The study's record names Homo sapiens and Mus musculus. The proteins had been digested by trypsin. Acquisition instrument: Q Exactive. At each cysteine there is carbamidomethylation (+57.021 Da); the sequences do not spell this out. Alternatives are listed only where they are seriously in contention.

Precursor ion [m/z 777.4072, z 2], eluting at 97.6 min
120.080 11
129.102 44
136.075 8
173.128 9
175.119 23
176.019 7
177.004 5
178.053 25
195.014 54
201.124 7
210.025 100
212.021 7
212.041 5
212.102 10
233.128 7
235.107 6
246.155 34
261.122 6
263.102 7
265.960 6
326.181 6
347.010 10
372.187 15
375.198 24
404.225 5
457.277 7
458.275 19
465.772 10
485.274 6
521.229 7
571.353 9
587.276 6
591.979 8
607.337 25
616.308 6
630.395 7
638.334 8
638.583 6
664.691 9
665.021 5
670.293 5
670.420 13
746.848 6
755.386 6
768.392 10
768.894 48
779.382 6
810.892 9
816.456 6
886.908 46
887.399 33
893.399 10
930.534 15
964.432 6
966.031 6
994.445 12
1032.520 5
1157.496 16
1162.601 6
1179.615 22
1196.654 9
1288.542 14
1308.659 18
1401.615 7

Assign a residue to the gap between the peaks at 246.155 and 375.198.
Measured gap 129.043 versus residue mass 129.043: a match to glutamate (E).

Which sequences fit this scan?
NPEPLRFLPDEAR (confident, 99%)

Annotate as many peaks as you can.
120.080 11 immonium F
129.102 44 none
136.075 8 none
173.128 9 none
175.119 23 y1+
176.019 7 none
177.004 5 none
178.053 25 none
195.014 54 none
201.124 7 none
210.025 100 none
212.021 7 none
212.041 5 none
212.102 10 b2+
233.128 7 none
235.107 6 none
246.155 34 y2+
261.122 6 none
263.102 7 none
265.960 6 none
326.181 6 none
347.010 10 none
372.187 15 none
375.198 24 y3+
404.225 5 none
457.277 7 none
458.275 19 none
465.772 10 none
485.274 6 none
521.229 7 none
571.353 9 none
587.276 6 y5+
591.979 8 none
607.337 25 y10++
616.308 6 none
630.395 7 none
638.334 8 none
638.583 6 none
664.691 9 none
665.021 5 none
670.293 5 none
670.420 13 none
746.848 6 none
755.386 6 none
768.392 10 parent-H2O++
768.894 48 parent-NH3++
779.382 6 none
810.892 9 none
816.456 6 none
886.908 46 none
887.399 33 none
893.399 10 none
930.534 15 none
964.432 6 none
966.031 6 none
994.445 12 none
1032.520 5 none
1157.496 16 none
1162.601 6 none
1179.615 22 b10+
1196.654 9 none
1288.542 14 none
1308.659 18 b11+
1401.615 7 none

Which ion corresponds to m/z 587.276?
The identity of the m/z 587.276 peak is y5+: the last 5 residues (PDEAR), charge 1+.